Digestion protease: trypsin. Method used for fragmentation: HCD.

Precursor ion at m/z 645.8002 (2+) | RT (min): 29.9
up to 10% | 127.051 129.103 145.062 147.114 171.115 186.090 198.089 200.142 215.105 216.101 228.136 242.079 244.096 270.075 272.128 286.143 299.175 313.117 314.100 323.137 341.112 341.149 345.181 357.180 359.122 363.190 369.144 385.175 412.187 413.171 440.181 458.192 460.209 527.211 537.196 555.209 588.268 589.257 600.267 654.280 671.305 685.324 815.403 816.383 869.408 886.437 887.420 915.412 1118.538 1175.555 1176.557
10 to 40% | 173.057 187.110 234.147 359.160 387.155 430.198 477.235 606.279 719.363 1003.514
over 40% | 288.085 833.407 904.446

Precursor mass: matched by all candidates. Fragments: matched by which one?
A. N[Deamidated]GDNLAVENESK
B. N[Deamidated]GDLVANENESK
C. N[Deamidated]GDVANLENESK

Answer: C

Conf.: 99%
Peak annotations:
288.085,b3
904.446,y8
833.407,y7
719.363,y6
359.160,a4
606.279,y5
477.235,y4
173.057,b2
387.155,b4
234.147,y2
187.110,internal DV-CO
1003.514,y9
430.198,a5
887.420,y8-NH3
816.383,y7-NH3
555.209,b6-NH3
588.268,y5-H2O
270.075,b3-H2O
363.190,y3
215.105,internal DV
458.192,b5
145.062,a2
345.181,y3-H2O
244.096,internal EN
216.101,internal EN-CO
685.324,b7
460.209,y4-NH3
886.437,y8-H2O
1176.557,y11+i
440.181,b5-H2O
589.257,y5-NH3
286.143,internal DVA
357.180,internal NLE
129.103,y1-H2O
147.114,y1
1118.538,y10
1175.555,y11
369.144,b4-H2O
299.175,internal ANL
186.090,internal AN
228.136,internal NL
272.128,internal GDV
171.115,internal VA
815.403,y7-H2O
200.142,internal NL-CO